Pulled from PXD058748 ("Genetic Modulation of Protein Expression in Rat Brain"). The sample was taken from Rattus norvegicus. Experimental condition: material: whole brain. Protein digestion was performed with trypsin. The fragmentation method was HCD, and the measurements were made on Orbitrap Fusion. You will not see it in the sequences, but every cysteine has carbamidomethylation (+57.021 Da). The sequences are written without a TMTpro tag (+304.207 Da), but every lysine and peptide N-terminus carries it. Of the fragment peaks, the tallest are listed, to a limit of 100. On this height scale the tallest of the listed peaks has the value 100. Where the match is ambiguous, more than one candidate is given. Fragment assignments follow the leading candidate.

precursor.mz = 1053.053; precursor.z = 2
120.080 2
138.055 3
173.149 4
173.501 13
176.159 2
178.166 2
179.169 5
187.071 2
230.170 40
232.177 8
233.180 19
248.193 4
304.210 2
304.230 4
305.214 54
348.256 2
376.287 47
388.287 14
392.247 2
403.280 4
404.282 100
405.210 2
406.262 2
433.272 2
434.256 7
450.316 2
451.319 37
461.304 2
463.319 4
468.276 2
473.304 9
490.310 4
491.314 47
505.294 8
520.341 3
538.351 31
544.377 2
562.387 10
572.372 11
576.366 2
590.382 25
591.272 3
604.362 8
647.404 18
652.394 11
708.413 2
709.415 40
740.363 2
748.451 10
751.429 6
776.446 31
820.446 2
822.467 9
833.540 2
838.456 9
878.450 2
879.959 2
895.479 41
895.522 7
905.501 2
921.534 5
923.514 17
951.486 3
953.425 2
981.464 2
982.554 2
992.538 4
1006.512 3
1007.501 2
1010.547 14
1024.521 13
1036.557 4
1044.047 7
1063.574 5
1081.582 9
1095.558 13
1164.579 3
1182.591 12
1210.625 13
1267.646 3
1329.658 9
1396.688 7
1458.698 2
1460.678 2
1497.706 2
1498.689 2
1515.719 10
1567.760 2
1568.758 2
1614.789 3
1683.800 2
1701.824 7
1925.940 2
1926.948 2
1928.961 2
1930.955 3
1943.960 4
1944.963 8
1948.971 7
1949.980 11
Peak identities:
- y1, 451.319
- y2, 538.351
- y3, 652.394
- y4, 709.415
- y5, 838.456
- y6, 895.479
- y7, 1024.521
- y8, 1095.558
- y9, 1182.591
- y10, 1329.658
- y11, 1458.698
- y12, 1515.719
- y13, 1614.789
- y14, 1701.824
- b1, 404.282
- b2, 491.314
- b3, 590.382
- b4, 647.404
- b5, 776.446
- b6, 923.514
- b7, 1010.547
- b8, 1081.582
- b9, 1210.625
- b10, 1267.646
- b11, 1396.688
- b13, 1567.760
- y2-H2O, 520.341
- y5-H2O, 820.446
- y6-NH3, 878.450
- y7-H2O, 1006.512
- y7-NH3, 1007.501
- y9-H2O, 1164.579
- y12-H2O, 1497.706
- y12-NH3, 1498.689
- y14-H2O, 1683.800
- b2-H2O, 473.304
- b3-H2O, 572.372
- b6-H2O, 905.501
- b7-H2O, 992.538
- b8-H2O, 1063.574
- a1, 376.287
- a2, 463.319
- a3, 562.387
- a5, 748.451
- a6, 895.522
- a7, 982.554
- parent-H2O(2+), 1044.047
- internal GE, 187.071
- imm F, 120.080
- whole tag, 305.214
- b13 iso1, 1568.758
Potential peptides: {"VSVGEFSAEGEGNSK": 0.99}
Matched intensity: 74%
Cleavages seen: 14 of 14
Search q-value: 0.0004
Stretches of unproven order: none